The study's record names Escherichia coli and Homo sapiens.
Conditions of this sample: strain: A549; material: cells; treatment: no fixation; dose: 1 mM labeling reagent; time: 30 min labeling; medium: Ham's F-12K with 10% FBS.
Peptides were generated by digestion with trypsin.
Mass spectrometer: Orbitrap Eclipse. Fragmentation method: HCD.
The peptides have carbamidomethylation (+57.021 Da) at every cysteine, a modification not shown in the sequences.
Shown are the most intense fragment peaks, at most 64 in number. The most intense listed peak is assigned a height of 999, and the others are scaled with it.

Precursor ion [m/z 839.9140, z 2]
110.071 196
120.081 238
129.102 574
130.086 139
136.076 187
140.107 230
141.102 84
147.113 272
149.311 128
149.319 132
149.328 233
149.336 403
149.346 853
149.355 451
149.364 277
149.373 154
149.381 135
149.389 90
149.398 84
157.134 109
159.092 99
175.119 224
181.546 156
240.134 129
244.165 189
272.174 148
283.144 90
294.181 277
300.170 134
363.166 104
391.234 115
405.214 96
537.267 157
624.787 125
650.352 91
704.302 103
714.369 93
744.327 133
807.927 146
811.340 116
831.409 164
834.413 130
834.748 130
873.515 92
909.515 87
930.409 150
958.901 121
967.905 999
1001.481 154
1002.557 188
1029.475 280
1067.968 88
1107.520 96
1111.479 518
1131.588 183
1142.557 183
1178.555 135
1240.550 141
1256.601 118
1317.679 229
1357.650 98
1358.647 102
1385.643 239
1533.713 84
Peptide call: SQQERDWVLNEFK, confident, 99%
Molecular formula: C74H111N21O24
Calculated monoisotopic mass: 1677.8111 Da
Precursor error: +1.4 ppm
Matched intensity: 27%
Bonds covered: 7 of 12
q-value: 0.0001
Protein match: Probable ATP-dependent RNA helicase DDX5 (DDX5, P17844)
Species: Homo sapiens
Annotated peaks: 120.081 imm F | 129.102 y1-H2O | 130.086 y1-NH3 | 147.113 y1 | 159.092 imm W | 294.181 y2 | 405.214 y3-H2O | 537.267 y4 | 650.352 y5 | 744.327 b6 | 930.409 b7 | 1001.481 a8 | 1029.475 b8 | 1142.557 b9 | 1256.601 b10 | 1357.650 a11 | 1358.647 a11 iso1 | 1385.643 b11